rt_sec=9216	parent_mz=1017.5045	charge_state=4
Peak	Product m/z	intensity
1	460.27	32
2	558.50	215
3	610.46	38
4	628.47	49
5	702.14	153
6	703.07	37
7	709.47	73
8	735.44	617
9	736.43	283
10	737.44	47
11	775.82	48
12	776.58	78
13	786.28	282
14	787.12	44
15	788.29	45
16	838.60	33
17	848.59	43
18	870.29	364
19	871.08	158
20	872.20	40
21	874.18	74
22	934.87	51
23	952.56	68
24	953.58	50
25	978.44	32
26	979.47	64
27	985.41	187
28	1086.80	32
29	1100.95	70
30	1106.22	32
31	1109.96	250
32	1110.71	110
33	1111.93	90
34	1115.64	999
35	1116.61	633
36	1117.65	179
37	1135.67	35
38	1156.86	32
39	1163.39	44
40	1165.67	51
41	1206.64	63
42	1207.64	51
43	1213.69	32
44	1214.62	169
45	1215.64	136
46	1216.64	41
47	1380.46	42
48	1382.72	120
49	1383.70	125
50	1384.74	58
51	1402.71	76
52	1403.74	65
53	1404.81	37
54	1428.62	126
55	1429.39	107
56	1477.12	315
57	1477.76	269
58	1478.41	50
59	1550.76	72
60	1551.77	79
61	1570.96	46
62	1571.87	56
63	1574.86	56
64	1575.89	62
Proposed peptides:
1) (tmt)-DPPAVENYPPPPAPAPTDGSEPAPAPVADGDIPSQFTR	fairly confident, 90%
Formula: C179[13C]4H273N44[15N]O60; Theoretical neutral mass: 4065.9799 Da; Precursor error: +2.2 ppm; Bonds covered: 16 of 37; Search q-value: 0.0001; Source protein: Protein Smaug homolog 2 (SAMD4B, Q5PRF9); Organism: Homo sapiens; Precursor neutral mass: 4065.989 Da
Marked peaks: 558.50 (b8++), 610.46 (b4), 702.14 (y13++), 709.47 (b5), 735.44 (y6), 736.43 (y6 M+1), 786.28 (y15++), 838.60 (b6), 848.59 (y7), 870.29 (y17++), 952.56 (b7), 953.58 (b7 M+1), 1115.64 (b8), 1116.61 (b8 M+1), 1135.67 (y10), 1163.39 (y23++), 1206.64 (y11), 1207.64 (y11 M+1), 1213.69 (b22++), 1402.71 (y13), 1403.74 (y13 M+1), 1428.62 (y29++), 1477.12 (y30++), 1570.96 (y15), 1571.87 (y15 M+1), 1574.86 (b13), 1575.89 (b13 M+1)

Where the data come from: Organism: Homo sapiens. Recorded for this sample: run type: fraction series; strain: Jurkat; material: cells; health: T-cell acute lymphoblastic leukemia cell line; time: 4 hours; tmt channels: vehicle (DMSO) x3, ALV1 1 µM, ALV2 1 µM; fraction: 10. Digestion enzyme: trypsin. Instrument: Orbitrap Fusion Lumos (fragmentation by CID). Fragment tolerance: 0.5 m/z.